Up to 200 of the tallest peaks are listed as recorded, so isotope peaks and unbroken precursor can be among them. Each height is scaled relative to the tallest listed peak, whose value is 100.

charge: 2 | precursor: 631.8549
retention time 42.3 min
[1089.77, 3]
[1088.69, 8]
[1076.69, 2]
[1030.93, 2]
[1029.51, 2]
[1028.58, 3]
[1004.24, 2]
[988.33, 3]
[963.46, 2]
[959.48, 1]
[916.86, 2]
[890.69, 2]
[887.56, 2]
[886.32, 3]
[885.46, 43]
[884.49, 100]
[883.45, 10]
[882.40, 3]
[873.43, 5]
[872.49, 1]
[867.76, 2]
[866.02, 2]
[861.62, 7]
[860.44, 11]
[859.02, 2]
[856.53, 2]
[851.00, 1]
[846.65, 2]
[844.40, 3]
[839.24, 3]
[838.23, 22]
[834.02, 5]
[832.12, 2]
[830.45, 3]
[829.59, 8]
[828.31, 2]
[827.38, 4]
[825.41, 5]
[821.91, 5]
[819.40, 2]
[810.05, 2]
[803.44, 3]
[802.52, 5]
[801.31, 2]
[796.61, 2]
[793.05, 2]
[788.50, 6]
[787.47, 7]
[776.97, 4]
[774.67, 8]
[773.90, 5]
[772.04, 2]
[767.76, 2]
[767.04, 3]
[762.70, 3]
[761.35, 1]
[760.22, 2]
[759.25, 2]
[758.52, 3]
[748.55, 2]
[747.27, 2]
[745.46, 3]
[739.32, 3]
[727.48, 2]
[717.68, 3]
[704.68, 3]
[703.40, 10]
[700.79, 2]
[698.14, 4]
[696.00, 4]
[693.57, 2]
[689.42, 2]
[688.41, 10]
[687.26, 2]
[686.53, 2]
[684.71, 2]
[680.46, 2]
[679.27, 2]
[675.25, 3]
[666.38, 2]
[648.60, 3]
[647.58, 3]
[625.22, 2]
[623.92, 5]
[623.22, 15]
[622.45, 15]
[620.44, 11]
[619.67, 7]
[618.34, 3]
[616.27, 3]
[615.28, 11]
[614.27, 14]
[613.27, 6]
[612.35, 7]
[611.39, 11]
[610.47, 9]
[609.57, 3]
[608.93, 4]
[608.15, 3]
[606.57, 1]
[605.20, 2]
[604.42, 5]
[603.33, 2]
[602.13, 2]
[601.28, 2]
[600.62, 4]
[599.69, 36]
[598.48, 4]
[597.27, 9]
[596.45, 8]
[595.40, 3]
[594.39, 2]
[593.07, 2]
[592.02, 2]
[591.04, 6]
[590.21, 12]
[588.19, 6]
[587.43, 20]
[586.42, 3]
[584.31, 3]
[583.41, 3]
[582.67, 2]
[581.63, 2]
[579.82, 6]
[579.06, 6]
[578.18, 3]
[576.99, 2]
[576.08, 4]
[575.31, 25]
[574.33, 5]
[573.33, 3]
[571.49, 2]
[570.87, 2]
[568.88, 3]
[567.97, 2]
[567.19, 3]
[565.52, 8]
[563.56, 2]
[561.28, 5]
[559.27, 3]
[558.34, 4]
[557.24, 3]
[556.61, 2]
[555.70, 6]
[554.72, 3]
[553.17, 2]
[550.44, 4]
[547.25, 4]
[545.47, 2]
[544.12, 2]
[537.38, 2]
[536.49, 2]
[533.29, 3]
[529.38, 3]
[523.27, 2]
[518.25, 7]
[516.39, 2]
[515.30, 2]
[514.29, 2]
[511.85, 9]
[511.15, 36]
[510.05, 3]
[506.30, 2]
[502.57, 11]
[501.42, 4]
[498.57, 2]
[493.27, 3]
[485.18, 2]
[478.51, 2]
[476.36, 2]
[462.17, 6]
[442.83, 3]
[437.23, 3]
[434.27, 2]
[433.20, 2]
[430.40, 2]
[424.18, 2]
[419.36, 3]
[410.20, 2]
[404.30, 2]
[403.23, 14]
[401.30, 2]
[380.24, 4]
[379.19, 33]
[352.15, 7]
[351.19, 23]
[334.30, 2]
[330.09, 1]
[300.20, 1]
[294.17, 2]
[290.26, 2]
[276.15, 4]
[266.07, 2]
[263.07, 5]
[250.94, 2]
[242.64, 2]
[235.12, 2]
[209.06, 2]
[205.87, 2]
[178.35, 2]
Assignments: 351.19 is a4, 379.19 is b4, 380.24 is b4 M+1, 403.23 is y3, 404.30 is y3 M+1, 511.15 is y9^2, 518.25 is y4, 575.31 is b6, 614.27 is y5-17 or b7-18, 688.41 is y6, 689.42 is y6 M+1, 745.46 is b8, 787.47 is y7, 860.44 is b9, 861.62 is b9 M+1, 884.49 is y8, 885.46 is y8 M+1
Likeliest peptide: LGAHPVGLDLDR - fair, 75%; alternatively LGAHPVGLDIDR - speculative, 20%
The I/L forms fit the peaks equally well.
Neutral mass: 1261.695 Da

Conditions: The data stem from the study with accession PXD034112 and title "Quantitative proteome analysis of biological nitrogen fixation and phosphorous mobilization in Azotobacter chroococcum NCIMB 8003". Recorded for this sample: organism: Azotobacter chroococcum; strain: NCIMB 8003; material: cells. The proteins underwent trypsin digestion. The fragmentation method was CID, and the measurements were made on Orbitrap Fusion. Low-resolution MS/MS; allow 0.5 m/z on fragment masses.